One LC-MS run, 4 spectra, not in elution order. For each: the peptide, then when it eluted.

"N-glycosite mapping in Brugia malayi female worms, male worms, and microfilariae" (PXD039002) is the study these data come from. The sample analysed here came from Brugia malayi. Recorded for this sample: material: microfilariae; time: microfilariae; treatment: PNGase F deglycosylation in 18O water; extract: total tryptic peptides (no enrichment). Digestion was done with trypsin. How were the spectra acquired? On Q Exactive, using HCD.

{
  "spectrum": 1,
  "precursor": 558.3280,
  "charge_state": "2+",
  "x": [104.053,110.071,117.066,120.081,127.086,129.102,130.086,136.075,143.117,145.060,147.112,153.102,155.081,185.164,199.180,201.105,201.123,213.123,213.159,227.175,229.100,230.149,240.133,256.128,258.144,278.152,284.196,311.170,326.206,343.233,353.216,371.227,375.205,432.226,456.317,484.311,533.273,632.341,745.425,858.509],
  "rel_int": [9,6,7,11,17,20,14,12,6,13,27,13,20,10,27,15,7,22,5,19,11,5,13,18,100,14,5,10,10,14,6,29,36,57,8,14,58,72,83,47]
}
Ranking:
#1 SGLLLVTGPMK	confident
Annotated peaks: 104.053 [imm. M], 117.066 [a2], 127.086 [internal-GP-CO], 129.102 [y1-H2O], 130.086 [y1-NH3], 145.060 [b2], 147.112 [y1], 155.081 [internal-GP], 185.164 [internal-LV-CO], 199.180 [internal-LL-CO], 201.105 [internal-PM-CO], 201.123 [internal-VT], 213.159 [internal-LV], 227.175 [internal-LL], 229.100 [internal-PM], 230.149 [a3], 240.133 [b3-H2O], 256.128 [internal-TGP], 258.144 [b3], 278.152 [y2], 284.196 [internal-GLL], 343.233 [a4], 353.216 [b4-H2O], 371.227 [b4], 375.205 [y3], 432.226 [y4], 456.317 [a5], 484.311 [b5], 533.273 [y5], 632.341 [y6], 745.425 [y7], 858.509 [y8]
tR = 72.8 min

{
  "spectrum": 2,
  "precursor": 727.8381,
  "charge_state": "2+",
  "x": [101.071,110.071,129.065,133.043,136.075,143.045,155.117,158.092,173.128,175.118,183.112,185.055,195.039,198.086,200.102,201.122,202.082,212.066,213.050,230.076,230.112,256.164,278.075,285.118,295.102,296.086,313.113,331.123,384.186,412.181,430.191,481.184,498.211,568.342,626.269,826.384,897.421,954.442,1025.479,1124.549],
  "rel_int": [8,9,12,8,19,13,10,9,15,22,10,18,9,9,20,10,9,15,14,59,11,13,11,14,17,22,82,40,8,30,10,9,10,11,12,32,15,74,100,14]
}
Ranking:
#1 DNTVAGAVTQC[Carbamidomethyl]YR	confident
Annotated peaks: 101.071 [imm. Q], 129.065 [internal-AG], 133.043 [imm. C(cam)], 136.075 [imm. Y], 158.092 [y1-NH3], 173.128 [internal-TV-CO], 175.118 [y1], 183.112 [internal-TV-H2O], 200.102 [internal-AGA], 201.122 [internal-TV], 202.082 [a2], 212.066 [b2-H2O], 213.050 [b2-NH3], 230.076 [b2], 230.112 [internal-TQ], 313.113 [b3-H2O], 331.123 [b3], 412.181 [b4-H2O], 430.191 [b4], 481.184 [y3-NH3], 498.211 [y3], 626.269 [y4], 826.384 [y6], 897.421 [y7], 954.442 [y8], 1025.479 [y9], 1124.549 [y10]
tR = 51.4 min

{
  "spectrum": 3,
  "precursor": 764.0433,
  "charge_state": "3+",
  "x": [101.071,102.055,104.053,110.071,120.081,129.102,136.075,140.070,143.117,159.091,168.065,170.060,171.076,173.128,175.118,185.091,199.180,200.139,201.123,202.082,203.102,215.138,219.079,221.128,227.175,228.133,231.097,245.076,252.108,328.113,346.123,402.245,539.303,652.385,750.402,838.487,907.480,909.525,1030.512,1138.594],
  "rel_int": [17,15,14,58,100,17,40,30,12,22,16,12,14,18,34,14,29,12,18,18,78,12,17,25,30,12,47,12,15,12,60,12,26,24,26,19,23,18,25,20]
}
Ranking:
#1 TEDMSNLTFLNDASVLHNLR	confident
Annotated peaks: 102.055 [imm. E], 104.053 [imm. M], 110.071 [imm. H], 120.081 [imm. F], 175.118 [y1], 200.139 [internal-NL-CO], 202.082 [internal-SN], 203.102 [a2], 215.138 [internal-LT], 219.079 [internal-MS], 228.133 [internal-NL], 231.097 [b2], 245.076 [internal-ED], 252.108 [internal-HN], 328.113 [b3-H2O], 346.123 [b3], 402.245 [y3], 539.303 [y4], 652.385 [y5], 750.402 [y13++], 838.487 [y7], 907.480 [y16++], 909.525 [y8], 1030.512 [y18++], 1138.594 [y10]
tR = 128.1 min

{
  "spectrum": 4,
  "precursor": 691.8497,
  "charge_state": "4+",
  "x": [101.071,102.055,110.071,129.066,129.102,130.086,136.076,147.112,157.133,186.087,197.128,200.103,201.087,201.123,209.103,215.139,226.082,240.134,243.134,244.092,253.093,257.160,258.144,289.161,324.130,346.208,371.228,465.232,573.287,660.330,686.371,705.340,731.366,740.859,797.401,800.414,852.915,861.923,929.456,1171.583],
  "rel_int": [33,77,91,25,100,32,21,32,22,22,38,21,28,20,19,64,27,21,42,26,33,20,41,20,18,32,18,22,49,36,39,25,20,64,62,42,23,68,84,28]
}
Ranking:
#1 KLESDINELEIALDHANQANAEAQK	confident
Annotated peaks: 101.071 [imm. Q], 102.055 [imm. E], 110.071 [imm. H], 129.102 [y1-H2O], 130.086 [y1-NH3], 147.112 [y1], 186.087 [internal-AN], 200.103 [internal-QA], 201.087 [internal-AE], 209.103 [internal-HA], 215.139 [internal-LE-CO], 226.082 [internal-NE-H2O], 243.134 [internal-LE], 244.092 [internal-NE], 253.093 [internal-DH], 257.160 [y2-H2O], 258.144 [y2-NH3], 324.130 [internal-DHA], 346.208 [y3], 371.228 [b3], 465.232 [b8++], 573.287 [b5], 660.330 [y6], 686.371 [b6], 705.340 [y13++], 731.366 [y7], 740.859 [y14++], 797.401 [y15++], 800.414 [b7], 852.915 [y16-H2O++], 861.923 [y16++], 929.456 [b8], 1171.583 [b10]
tR = 83.9 min